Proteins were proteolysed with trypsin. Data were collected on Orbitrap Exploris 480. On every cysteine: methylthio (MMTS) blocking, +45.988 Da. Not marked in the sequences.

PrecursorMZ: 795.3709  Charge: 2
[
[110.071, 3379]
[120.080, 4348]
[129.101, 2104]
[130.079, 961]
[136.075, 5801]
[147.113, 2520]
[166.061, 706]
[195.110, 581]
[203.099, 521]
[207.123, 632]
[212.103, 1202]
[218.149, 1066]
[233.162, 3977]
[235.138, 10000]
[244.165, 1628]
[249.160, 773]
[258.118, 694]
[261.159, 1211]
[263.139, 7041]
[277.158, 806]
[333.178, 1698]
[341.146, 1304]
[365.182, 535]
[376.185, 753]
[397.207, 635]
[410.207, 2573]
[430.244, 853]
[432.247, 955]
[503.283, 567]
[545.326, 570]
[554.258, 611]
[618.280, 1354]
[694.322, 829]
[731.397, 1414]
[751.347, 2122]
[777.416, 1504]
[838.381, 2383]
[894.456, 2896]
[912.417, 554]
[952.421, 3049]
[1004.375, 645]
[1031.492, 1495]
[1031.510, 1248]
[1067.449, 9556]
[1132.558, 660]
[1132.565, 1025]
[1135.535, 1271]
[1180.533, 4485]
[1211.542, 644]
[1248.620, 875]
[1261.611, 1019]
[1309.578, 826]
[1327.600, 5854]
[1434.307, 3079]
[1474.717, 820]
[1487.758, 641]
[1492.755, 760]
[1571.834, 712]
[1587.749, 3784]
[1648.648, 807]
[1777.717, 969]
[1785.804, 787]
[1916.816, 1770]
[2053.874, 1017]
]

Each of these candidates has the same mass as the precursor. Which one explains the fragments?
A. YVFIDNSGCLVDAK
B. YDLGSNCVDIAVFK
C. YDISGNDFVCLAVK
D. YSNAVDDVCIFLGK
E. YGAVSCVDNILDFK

Candidate A. Counting the matched b and y ions gives 14 for A, 1 for B, 1 for C, 1 for D and 1 for E.

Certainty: firm, 99%
Identified fragments:
147.113,y1
218.149,y2
333.178,y3
432.247,y4
545.326,y5
694.322,y6
751.347,y7
838.381,y8
952.421,y9
1067.449,y10
1180.533,y11
1327.600,y12
263.139,b2
410.207,b3
129.101,y1-18
233.162,internal-FI-28
261.159,internal-FI
376.185,internal-FID
120.080,immonium F
136.075,immonium Y